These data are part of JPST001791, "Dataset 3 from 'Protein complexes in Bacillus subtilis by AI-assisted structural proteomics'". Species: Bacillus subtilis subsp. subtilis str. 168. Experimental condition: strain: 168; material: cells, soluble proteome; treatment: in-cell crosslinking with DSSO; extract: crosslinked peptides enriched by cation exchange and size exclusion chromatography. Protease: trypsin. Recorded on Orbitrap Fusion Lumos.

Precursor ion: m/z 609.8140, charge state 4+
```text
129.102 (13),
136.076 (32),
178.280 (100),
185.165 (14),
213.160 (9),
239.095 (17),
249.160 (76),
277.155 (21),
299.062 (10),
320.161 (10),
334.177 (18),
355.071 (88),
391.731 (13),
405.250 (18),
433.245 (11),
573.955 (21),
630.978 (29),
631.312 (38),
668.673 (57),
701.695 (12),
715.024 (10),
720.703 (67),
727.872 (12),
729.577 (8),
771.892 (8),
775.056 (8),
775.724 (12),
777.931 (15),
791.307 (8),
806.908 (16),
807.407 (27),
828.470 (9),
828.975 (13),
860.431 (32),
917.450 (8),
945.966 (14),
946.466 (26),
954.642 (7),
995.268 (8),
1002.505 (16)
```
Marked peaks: 129.102 (y1-18), 136.076 (immonium Y), 185.165 (int(VI-28)), 213.160 (int(VI)), 249.160 (a2), 277.155 (b2), 320.161 (int(YGV)), 334.177 (b3), 391.731 (y7^2+), 405.250 (a4), 433.245 (b4), 573.955 (y16^3+), 630.978 (y18^3+), 631.312 (y18^3+ isotope), 668.673 (y19^3+), 701.695 (y20^3+), 720.703 (y21^3+), 775.056 (y22^3+), 860.431 (y16^2+), 917.450 (y17^2+), 945.966 (y18^2+), 946.466 (y18^2+ isotope), 1002.505 (y19^2+)
Proposed sequence: LYGVIGNPIGHSM[+15.9949]SPDIHNASLK (highly likely)
PTMs: oxidation on M13
Molecular formula: C107H170N30O33S
Calculated mass: 2435.2267 Da
Error: +0.1 ppm
Explained intensity: 60%
Backbone bonds with an ion: 8 of 22
Precursor neutral mass: 2435.227 Da
Residues whose order the peaks leave open: P8-D16, I17-K23